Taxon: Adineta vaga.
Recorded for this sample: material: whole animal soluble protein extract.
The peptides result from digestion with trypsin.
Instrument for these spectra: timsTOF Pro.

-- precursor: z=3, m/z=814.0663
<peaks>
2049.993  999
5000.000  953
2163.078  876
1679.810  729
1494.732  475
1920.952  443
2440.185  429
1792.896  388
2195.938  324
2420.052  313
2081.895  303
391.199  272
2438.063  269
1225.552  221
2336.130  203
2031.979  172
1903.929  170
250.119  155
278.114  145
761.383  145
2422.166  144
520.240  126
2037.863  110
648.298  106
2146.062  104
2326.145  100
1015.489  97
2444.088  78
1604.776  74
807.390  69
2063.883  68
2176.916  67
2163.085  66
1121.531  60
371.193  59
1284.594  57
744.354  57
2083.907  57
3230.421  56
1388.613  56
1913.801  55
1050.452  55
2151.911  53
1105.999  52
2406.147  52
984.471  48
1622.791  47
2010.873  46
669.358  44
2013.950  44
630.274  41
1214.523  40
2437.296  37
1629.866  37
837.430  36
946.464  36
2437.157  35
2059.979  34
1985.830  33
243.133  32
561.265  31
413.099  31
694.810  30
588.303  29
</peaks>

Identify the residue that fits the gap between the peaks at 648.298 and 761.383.
The observed gap, 113.085, agrees with the residue mass of leucine or isoleucine (L/I), 113.084.

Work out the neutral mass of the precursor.
First m/z − 1.00728, then × 3: 2439.177 Da.

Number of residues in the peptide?
Residue count: 20.

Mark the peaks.
243.133 (int(LE)), 250.119 (a2), 278.114 (b2), 371.193 (int(LEQ)), 391.199 (b3), 520.240 (b4), 561.265 (y9++), 648.298 (b5), 744.354 (b6-NH3), 761.383 (b6), 946.464 (b8), 984.471 (y8), 1121.531 (y9), 1284.594 (y10), 1494.732 (y12), 1604.776 (y13-H2O), 1622.791 (y13), 1679.810 (y14), 1792.896 (y15), 1903.929 (y16-NH3), 1920.952 (y16), 2146.062 (y18-NH3), 2326.145 (y19), 2440.185 (precursor)

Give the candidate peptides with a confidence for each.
{"NYLEQLGQPLYHSFETEIMK": "very strong, 99%"}

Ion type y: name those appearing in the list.
y8, y9, y10, y12, y13, y14, y15, y16 and y19.

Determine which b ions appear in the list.
b2, b3, b4, b5, b6 and b8.

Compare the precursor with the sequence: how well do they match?
Against the calculated m/z of 814.0666, the error is -0.4 ppm.

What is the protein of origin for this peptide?
Pre-mRNA-splicing factor SPF27 (IZO911_LOCUS30835, A0A814ZDV1, Adineta steineri), residues 60 to 79 (shared; other genes: 3).